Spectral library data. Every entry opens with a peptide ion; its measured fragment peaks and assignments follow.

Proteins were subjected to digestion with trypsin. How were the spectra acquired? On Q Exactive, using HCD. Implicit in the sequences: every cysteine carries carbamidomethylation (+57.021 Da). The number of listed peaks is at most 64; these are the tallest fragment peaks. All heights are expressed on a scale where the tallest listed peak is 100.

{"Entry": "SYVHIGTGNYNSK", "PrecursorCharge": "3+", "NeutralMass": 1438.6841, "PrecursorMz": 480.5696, "MZ": [223.108, 120.081, 187.144, 237.135, 136.076, 744.418, 110.072, 747.387, 840.382, 156.077, 263.103, 143.118, 953.471, 545.768, 235.107, 129.102, 139.087, 743.418, 699.331, 402.246, 350.220, 227.115, 166.061, 682.314, 175.119, 251.150, 217.097, 511.250, 147.113, 814.354, 178.086, 348.189, 400.196, 215.139, 223.154, 220.108, 570.286, 422.724, 251.102, 185.165, 689.363, 356.157, 101.071, 746.385, 630.371, 687.385, 234.144, 469.242, 209.140, 595.299, 242.186, 428.724, 130.087, 487.230, 681.323, 338.145, 457.233, 186.087, 936.436, 823.358, 158.092, 537.256, 201.123, 727.389], "height": [100, 62, 50, 44, 34, 33, 27, 24, 22, 21, 18, 17, 17, 16, 15, 15, 14, 13, 12, 12, 11, 11, 11, 11, 11, 11, 10, 10, 10, 10, 10, 10, 9, 9, 9, 9, 9, 9, 9, 9, 8, 8, 8, 8, 7, 7, 7, 7, 7, 7, 6, 6, 6, 6, 6, 5, 5, 5, 5, 5, 5, 5, 5, 5], "assignment": ["a2", "", "", "", "Imm-Y", "", "Imm-H", "", "y8", "", "", "", "y9", "y10^2", "", "y1-H2O", "", "", "", "", "int(VHI)", "", "", "y6", "", "", "", "y4", "y1", "", "", "y3", "int(YVH)", "", "", "", "", "", "b2", "", "", "", "", "", "", "", "y2", "", "", "y11^2", "", "", "y1-NH3", "b4", "", "", "", "", "y9-NH3", "y8-NH3", "", "y10-NH3^2", "", ""]}
P(correct): 99%

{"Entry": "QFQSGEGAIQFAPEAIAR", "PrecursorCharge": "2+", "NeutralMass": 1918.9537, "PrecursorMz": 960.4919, "MZ": [656.374, 1002.537, 951.480, 1243.681, 727.411, 874.479, 1115.622, 1516.775, 175.119, 444.221, 1429.745, 528.242, 387.165, 404.194, 1126.584, 788.320, 276.134, 246.156, 283.151, 984.516, 717.280, 513.206, 248.139, 1017.486, 1186.659, 1055.550, 1005.481, 401.216, 201.124, 231.113, 764.379, 1076.522, 430.278, 474.197, 796.373, 913.476, 1028.496, 1296.615, 1644.838, 1372.721, 942.481, 1439.722, 660.263, 402.162, 228.135, 1612.735, 900.427, 359.182, 1245.663, 901.417, 1149.544, 1239.671, 136.076, 259.107, 386.181, 1246.607, 1098.560, 942.970, 1209.594, 659.278, 258.126, 530.220, 1000.465, 1333.655], "height": [100, 78, 65, 57, 55, 55, 45, 43, 37, 28, 26, 24, 23, 22, 22, 20, 19, 18, 18, 18, 17, 17, 17, 17, 16, 16, 16, 15, 14, 14, 14, 14, 13, 13, 13, 13, 13, 13, 13, 12, 12, 11, 11, 11, 11, 11, 11, 11, 10, 10, 10, 10, 10, 10, 10, 10, 9, 9, 9, 9, 9, 9, 9, 8], "assignment": ["y6", "y9", "prec-H2O^2", "y12", "y7", "y8", "y10", "y15", "y1", "", "y14", "", "b3-NH3", "b3", "", "b8-NH3", "b2", "y2", "", "", "b7-NH3", "", "a2", "", "y11", "", "", "", "", "", "", "", "y4", "b4-NH3", "", "", "", "", "y16", "y13", "", "", "b6-NH3", "int(QSGE)", "", "", "b9-H2O", "", "", "", "", "", "", "b2-NH3", "b3-H2O", "", "", "", "", "b6-H2O", "b2-H2O", "", "", ""]}
P(correct): 90%

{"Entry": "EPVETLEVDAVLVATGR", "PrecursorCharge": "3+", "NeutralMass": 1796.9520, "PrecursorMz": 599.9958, "MZ": [503.293, 616.377, 404.225, 1083.519, 798.386, 1012.482, 333.188, 185.165, 715.446, 213.160, 215.101, 175.119, 780.376, 669.344, 538.250, 633.323, 586.367, 520.239, 542.263, 651.334, 1182.588, 897.457, 232.140, 203.102, 821.367, 901.512, 231.097, 459.246, 879.444, 416.262, 506.745, 786.489, 1065.508, 286.139, 143.118, 303.177, 326.172, 171.113, 158.092, 437.202, 316.161, 187.071, 449.231, 230.127, 280.165, 768.412, 556.260, 455.213, 934.455, 201.123, 229.117, 994.472, 136.076, 386.214, 387.196, 591.797, 159.076, 1047.510, 284.197, 572.281, 300.155, 758.352, 215.139, 140.070], "height": [100, 90, 73, 29, 24, 22, 20, 18, 16, 13, 12, 11, 11, 11, 10, 10, 10, 9, 9, 9, 9, 8, 8, 8, 8, 7, 7, 7, 7, 6, 6, 6, 6, 5, 5, 5, 5, 4, 4, 4, 4, 4, 4, 4, 4, 4, 3, 3, 3, 3, 3, 3, 3, 3, 3, 3, 3, 3, 3, 3, 3, 3, 3, 3], "assignment": ["y5", "y6", "y4", "b10", "b7", "b9", "y3", "int(VL-CO)", "y7", "int(VL)", "int(VD)", "y1", "b7-H2O", "b6", "b5-H2O", "", "", "", "", "b6-H2O", "b11", "b8", "y2", "int(ET-CO)", "", "y9", "int(ET)", "", "b8-H2O", "", "", "y8", "b10-H2O", "int(VDA)", "int(AV-CO)", "", "b3", "int(AV)", "y1-NH3", "b4-H2O", "y3-NH3", "int(DA)", "", "", "", "", "b5", "b4", "", "int(VE-CO)", "int(VE)", "b9-H2O", "", "y4-H2O", "y4-NH3", "", "int(TG)", "", "int(AVL)", "", "", "", "int(TL)", ""]}
P(correct): 90%

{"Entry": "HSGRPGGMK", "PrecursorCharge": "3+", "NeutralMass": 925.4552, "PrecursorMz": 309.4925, "MZ": [110.072, 129.102, 84.081, 147.113, 401.214, 130.086, 75.056, 346.683, 395.205, 175.119, 325.161, 72.081, 352.683, 70.066, 376.684, 104.053, 292.165, 237.637, 136.076, 201.033, 615.300, 101.071, 390.681, 86.097, 343.676, 303.490, 222.636, 399.687, 225.098, 316.157, 337.677, 145.060, 474.262, 218.059, 190.064, 351.690, 643.295, 101.108, 367.680, 444.262, 391.191, 519.251, 489.249, 293.148, 512.256, 201.111, 96.772, 661.315, 74.061, 247.144, 649.319, 528.268, 301.159, 219.615, 155.082, 660.322, 117.066, 311.163, 127.051, 115.087, 222.134, 502.223, 513.266, 287.489], "height": [100, 74, 73, 64, 47, 36, 23, 22, 21, 19, 19, 17, 15, 14, 14, 14, 14, 11, 11, 11, 11, 11, 10, 9, 9, 9, 8, 8, 8, 8, 7, 7, 7, 7, 7, 7, 6, 6, 6, 6, 6, 6, 5, 5, 5, 5, 4, 4, 4, 4, 4, 4, 2, 2, 2, 2, 2, 2, 2, 2, 2, 2, 2, 2], "assignment": ["Imm-H", "y1-H2O", "Imm-K-NH3", "y1", "", "y1-NH3", "", "", "y8^2", "", "b7^2", "", "", "Imm-P", "", "Imm-M", "", "", "", "", "", "", "b8^2", "", "", "prec-H2O^3", "", "", "b2", "b7-H2O^2", "", "", "", "", "", "y7^2", "", "Imm-K", "", "", "", "", "y5", "", "", "", "", "", "y1^2", "", "b7", "", "int(SGR)", "b4^2", "", "", "", "", "", "", "", "", "", ""]}
P(correct): 98%

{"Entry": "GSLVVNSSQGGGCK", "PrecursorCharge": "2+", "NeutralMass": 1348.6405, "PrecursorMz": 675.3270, "MZ": [993.441, 894.373, 240.134, 258.145, 633.294, 173.128, 357.213, 780.329, 490.233, 1148.516, 732.364, 329.218, 904.458, 803.399, 201.123, 693.296, 478.207, 1092.511, 489.229, 723.377, 447.230, 877.340, 976.410, 175.119, 599.265, 606.267, 316.150, 991.513, 1033.497, 339.201, 185.165, 245.077, 656.361, 428.287, 171.149, 657.342, 581.255, 213.160, 237.135, 421.186, 101.071, 818.435, 129.102, 346.124, 96.771, 456.282, 576.272, 312.192, 136.076, 99.375, 147.113, 359.193, 364.164, 110.384, 614.307, 514.266, 516.232, 611.313, 453.250, 307.142, 199.144, 399.152, 328.115, 1006.557], "height": [100, 95, 80, 62, 61, 57, 48, 37, 36, 33, 32, 31, 26, 25, 23, 23, 23, 21, 17, 15, 14, 14, 13, 12, 10, 10, 9, 9, 9, 9, 8, 8, 8, 8, 7, 7, 7, 6, 6, 6, 6, 6, 6, 6, 6, 5, 5, 5, 5, 5, 5, 5, 5, 5, 5, 5, 5, 4, 4, 4, 4, 4, 4, 4], "assignment": ["y10", "y9", "b3-H2O", "b3", "", "int(SL-CO)", "b4", "y8", "", "", "", "a4", "", "", "int(SL)", "y7", "y5", "y11", "", "", "", "y9-NH3", "y10-NH3", "", "", "y6", "", "", "", "b4-H2O", "int(LV-CO)", "", "", "a5", "int(VV-CO)", "", "", "int(LV)", "", "y4", "Imm-Q", "", "y1-H2O", "", "", "b5", "", "", "", "", "y1", "", "y3", "", "", "", "", "", "", "y2", "int(VV)", "", "", ""]}
P(correct): 99%